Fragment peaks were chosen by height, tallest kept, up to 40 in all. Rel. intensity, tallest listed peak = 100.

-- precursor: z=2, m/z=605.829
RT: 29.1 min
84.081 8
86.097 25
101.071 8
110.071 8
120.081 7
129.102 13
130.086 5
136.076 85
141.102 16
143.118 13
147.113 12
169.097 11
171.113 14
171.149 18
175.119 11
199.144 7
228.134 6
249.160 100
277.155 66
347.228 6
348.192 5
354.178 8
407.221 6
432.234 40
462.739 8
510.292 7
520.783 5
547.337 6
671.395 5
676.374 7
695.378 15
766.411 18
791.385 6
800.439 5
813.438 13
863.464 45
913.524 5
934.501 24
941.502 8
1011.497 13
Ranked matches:
  YIAPAGQYSLK [almost certain]
Elemental formula: C57H87N13O16
Calculated monoisotopic mass: 1209.6394 Da
Share of listed intensity explained: 75%
Backbone bonds with an ion: 7 of 10
Precursor neutral mass: 1209.643 Da
Termini: one end was not made by the enzyme
Explained peaks: 84.081 [imm. K-NH3] | 86.097 [imm. L/I] | 101.071 [imm. Q] | 129.102 [y1-H2O] | 130.086 [y1-NH3] | 136.076 [imm. Y] | 141.102 [int AP-CO] | 147.113 [y1] | 169.097 [int AP] | 249.160 [a2] | 277.155 [b2] | 347.228 [y3] | 348.192 [b3] | 354.178 [int PAGQ] | 432.234 [y8++] | 510.292 [y4] | 695.378 [y6] | 766.411 [y7] | 863.464 [y8] | 934.501 [y9]

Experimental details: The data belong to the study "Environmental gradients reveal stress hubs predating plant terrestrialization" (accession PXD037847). Experimental condition: organism: Mesotaenium endlicherianum; medium: Woods Hole medium; time: 23 days growth; setting: 22 °C, 70-80 µmol photons m-2 s-1. For digestion, trypsin was used. The fragmentation method was HCD, and the measurements were made on Q Exactive HF.